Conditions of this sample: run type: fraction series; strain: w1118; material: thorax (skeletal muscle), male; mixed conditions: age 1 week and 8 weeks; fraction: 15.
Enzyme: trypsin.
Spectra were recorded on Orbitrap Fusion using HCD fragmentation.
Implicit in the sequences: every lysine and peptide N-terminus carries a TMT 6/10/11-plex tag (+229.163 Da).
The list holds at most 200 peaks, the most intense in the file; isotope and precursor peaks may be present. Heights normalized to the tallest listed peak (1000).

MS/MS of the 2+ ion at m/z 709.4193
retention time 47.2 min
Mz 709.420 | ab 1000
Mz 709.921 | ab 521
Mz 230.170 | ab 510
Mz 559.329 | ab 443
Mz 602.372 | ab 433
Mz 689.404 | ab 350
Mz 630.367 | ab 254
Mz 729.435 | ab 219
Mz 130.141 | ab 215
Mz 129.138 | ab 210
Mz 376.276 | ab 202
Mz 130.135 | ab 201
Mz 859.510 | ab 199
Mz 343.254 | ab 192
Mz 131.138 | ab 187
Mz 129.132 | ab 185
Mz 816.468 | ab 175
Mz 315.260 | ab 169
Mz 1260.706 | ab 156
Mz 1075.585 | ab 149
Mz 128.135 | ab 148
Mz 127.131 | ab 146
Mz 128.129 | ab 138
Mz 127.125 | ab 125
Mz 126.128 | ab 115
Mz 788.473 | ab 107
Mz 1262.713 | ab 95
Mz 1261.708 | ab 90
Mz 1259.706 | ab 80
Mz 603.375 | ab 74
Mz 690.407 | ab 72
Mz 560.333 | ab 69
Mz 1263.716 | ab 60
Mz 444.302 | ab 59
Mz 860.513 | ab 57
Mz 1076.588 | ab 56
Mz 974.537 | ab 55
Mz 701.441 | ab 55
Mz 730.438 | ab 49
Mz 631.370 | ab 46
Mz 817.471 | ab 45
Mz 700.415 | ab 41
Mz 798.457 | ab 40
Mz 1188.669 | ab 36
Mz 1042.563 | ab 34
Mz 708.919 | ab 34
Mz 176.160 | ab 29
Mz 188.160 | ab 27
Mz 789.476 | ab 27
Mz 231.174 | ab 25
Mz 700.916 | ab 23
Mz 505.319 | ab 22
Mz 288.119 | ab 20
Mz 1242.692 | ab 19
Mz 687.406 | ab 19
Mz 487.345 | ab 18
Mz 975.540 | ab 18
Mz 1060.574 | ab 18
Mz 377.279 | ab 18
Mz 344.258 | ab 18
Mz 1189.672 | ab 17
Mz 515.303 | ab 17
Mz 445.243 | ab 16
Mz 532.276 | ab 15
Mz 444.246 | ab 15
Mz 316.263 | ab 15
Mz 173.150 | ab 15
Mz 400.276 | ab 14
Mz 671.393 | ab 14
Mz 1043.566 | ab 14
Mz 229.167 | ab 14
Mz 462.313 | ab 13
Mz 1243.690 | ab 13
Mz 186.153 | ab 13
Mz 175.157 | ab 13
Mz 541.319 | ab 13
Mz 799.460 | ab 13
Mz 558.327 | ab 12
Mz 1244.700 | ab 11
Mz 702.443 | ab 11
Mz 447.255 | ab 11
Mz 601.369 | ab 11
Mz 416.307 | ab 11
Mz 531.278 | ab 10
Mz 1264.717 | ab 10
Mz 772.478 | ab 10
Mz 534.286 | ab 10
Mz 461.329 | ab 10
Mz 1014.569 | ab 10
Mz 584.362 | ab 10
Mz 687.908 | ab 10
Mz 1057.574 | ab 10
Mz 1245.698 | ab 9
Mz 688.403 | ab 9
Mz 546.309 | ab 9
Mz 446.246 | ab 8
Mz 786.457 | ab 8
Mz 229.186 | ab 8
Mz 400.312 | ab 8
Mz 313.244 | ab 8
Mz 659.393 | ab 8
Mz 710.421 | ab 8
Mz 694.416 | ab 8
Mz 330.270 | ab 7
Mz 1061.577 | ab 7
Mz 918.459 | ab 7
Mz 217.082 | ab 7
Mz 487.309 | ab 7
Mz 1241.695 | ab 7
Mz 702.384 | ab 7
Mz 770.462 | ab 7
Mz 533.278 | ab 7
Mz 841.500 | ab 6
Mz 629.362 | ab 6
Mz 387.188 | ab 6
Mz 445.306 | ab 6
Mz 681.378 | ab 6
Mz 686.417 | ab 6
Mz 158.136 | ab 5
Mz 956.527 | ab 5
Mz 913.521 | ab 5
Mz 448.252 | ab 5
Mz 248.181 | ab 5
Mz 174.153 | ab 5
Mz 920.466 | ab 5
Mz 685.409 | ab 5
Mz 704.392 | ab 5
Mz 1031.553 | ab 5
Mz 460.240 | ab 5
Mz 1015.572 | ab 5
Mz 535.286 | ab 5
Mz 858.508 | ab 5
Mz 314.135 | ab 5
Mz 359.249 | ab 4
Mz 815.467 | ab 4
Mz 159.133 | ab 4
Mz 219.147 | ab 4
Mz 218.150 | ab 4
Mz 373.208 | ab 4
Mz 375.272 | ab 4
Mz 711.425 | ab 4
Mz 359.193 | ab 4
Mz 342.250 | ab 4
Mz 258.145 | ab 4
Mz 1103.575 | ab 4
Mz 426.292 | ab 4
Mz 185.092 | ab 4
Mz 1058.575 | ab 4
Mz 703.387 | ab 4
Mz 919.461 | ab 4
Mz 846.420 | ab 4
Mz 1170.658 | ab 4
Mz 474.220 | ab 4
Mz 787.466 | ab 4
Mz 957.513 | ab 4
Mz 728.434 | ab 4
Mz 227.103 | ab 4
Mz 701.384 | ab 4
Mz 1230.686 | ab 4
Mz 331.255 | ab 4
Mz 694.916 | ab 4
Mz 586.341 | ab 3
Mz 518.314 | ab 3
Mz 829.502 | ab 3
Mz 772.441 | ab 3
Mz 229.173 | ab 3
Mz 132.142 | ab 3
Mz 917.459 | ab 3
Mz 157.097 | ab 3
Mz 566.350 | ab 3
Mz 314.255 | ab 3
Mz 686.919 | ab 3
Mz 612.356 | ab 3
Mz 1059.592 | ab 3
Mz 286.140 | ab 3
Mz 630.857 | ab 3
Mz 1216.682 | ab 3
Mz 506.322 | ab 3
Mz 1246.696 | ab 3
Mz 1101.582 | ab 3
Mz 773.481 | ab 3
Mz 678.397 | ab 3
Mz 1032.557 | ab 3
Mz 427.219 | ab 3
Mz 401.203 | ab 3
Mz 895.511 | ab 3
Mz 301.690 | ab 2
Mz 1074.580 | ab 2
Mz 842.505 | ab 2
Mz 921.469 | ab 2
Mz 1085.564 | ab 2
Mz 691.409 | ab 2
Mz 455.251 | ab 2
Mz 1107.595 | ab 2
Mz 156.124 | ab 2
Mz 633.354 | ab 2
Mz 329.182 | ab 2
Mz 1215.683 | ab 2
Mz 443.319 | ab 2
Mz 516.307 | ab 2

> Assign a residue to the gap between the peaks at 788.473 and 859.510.
The gap is 71.037, which matches alanine (A), residue mass 71.037.

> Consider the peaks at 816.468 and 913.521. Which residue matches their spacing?
Taking the difference yields 97.053, in agreement with proline (P), residue mass 97.053.

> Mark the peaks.
709.420 [precursor 2+], 709.921 [precursor 2+ M+1], 230.170 [intact tag], 559.329 [b3], 602.372 [y3], 689.404 [y4], 630.367 [b4], 729.435 [b5], 130.141 [tag reporter], 129.138 [tag reporter], 376.276 [y1], 130.135 [tag reporter], 859.510 [y6], 343.254 [b1], 131.138 [tag reporter], 129.132 [tag reporter], 816.468 [b6], 315.260 [a1], 1075.585 [y8], 128.135 [tag reporter], 127.131 [tag reporter], 128.129 [tag reporter], 127.125 [tag reporter], 126.128 [tag reporter], 788.473 [y5], 603.375 [y3 M+1], 690.407 [y4 M+1], 560.333 [b3 M+1], 444.302 [b2], 860.513 [y6 M+1], 1076.588 [y8 M+1], 974.537 [y7], 701.441 [a5], 730.438 [b5 M+1], 631.370 [b4 M+1], 817.471 [b6 M+1], 700.415 [precursor-H2O 2+], 798.457 [b6-H2O], 1042.563 [b8], 789.476 [y5 M+1], 231.174 [intact tag M+1], 700.916 [precursor-H2O 2+ M+1], 505.319 [y2], 288.119 [internal TDA], 975.540 [y7 M+1], 377.279 [y1 M+1], 344.258 [b1 M+1], 316.263 [a1 M+1], 671.393 [y4-H2O], 1043.566 [b8 M+1], 541.319 [b3-H2O], 799.460 [b6-H2O M+1], 702.443 [a5 M+1], 416.307 [a2], 1014.569 [a8], 584.362 [y3-H2O], 1057.574 [y8-H2O], 710.421 [precursor 2+ M+2], 217.082 [internal TD], 487.309 [y2-H2O], 770.462 [y5-H2O], 841.500 [y6-H2O], 387.188 [internal TDAV], 445.306 [b2 M+1], 956.527 [y7-H2O], 913.521 [b7], 1015.572 [a8 M+1], 314.135 [internal SPE], 359.249 [y1-NH3], 258.145 [internal AVS], 426.292 [b2-H2O], 185.092 [internal SP], 1058.575 [y8-H2O M+1], 957.513 [y7-NH3], 227.103 [internal PE], 132.142 [tag reporter M+1], 157.097 [internal SP-CO], 612.356 [b4-H2O], 286.140 [internal DAV], 506.322 [y2 M+1], 895.511 [b7-H2O], 842.505 [y6-H2O M+1], 691.409 [y4 M+2]

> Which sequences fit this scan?
ITDAVSPEK, confident

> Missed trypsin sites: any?
Missed sites: 0.

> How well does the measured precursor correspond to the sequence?
Calc. m/z 709.4188, error +0.7 ppm.

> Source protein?
C-1-tetrahydrofolate synthase, cytoplasmic (pug, O96553), residues 148 to 156 (other genes whose proteins hold it: 2).